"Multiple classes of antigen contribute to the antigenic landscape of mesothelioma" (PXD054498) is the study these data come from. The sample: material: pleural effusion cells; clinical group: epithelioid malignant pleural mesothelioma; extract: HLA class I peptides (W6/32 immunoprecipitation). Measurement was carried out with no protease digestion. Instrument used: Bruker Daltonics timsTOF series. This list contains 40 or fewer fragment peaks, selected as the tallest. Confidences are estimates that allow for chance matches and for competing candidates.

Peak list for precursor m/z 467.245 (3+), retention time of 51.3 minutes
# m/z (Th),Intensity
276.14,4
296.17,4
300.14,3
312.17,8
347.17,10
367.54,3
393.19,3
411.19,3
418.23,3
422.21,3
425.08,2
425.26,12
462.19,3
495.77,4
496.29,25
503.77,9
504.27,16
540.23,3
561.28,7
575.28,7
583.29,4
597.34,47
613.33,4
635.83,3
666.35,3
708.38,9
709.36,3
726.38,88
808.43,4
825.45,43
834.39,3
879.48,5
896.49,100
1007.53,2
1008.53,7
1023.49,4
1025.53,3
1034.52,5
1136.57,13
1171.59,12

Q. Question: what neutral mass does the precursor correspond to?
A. 1398.713 Da, which is the difference m/z − 1.00728 multiplied by 3.

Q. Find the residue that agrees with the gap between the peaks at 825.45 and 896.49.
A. The two peaks differ by 71.04; this matches alanine (A), residue mass 71.04.

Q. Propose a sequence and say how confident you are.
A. DIFQAVETAIHR [99%]

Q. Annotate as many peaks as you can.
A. 896.49 y8; 726.38 y6; 597.34 y5; 825.45 y7; 496.29 y4; 504.27 y9-NH3++; 1171.59 y10; 425.26 y3; 347.17 int. FQA; 708.38 y6-H2O; 503.77 y9-H2O++; 312.17 y2; 575.28 b5; 879.48 y8-NH3; 808.43 y7-NH3; 709.36 y6-NH3; 1007.53 y9-NH3

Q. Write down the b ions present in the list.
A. b5.

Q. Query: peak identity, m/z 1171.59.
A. m/z 1171.59, ion y10, the last 10 residues (FQAVETAIHR), charge 1+.

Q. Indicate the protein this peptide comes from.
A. Docking protein 1 (DOK1, Q99704), residues 240 to 251.